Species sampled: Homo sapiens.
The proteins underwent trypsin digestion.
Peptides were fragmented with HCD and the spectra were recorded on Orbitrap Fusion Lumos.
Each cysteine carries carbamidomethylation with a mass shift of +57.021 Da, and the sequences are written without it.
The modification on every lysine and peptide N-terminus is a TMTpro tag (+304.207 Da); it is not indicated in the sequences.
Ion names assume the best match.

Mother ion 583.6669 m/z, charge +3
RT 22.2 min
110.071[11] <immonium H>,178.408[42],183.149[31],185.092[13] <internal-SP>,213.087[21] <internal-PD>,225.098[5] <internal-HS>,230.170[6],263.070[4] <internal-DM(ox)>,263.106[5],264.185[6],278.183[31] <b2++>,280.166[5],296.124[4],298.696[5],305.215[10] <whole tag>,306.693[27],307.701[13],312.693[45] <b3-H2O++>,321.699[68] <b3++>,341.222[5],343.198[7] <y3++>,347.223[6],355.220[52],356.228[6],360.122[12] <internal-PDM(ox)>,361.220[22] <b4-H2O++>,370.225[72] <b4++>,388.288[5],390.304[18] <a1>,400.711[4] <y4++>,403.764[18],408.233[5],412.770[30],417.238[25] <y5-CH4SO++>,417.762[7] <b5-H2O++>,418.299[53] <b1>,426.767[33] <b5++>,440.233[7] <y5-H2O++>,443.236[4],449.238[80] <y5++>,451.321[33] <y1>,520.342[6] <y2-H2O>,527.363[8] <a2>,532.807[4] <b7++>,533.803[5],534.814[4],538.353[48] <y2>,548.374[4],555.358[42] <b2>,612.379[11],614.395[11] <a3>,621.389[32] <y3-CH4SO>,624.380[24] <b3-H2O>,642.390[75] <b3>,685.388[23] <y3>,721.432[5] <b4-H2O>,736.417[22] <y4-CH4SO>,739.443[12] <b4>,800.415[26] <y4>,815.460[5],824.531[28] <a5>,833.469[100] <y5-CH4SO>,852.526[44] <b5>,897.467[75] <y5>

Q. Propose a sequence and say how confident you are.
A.
- IHSPIPDM(ox)SK, 99%

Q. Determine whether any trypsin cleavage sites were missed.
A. No.

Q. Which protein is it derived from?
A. Zinc finger CCHC domain-containing protein 8 (ZCCHC8, Q6NZY4), residues 656 to 665.

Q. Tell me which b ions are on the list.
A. b1, b2, b3, b4, b5 and b7.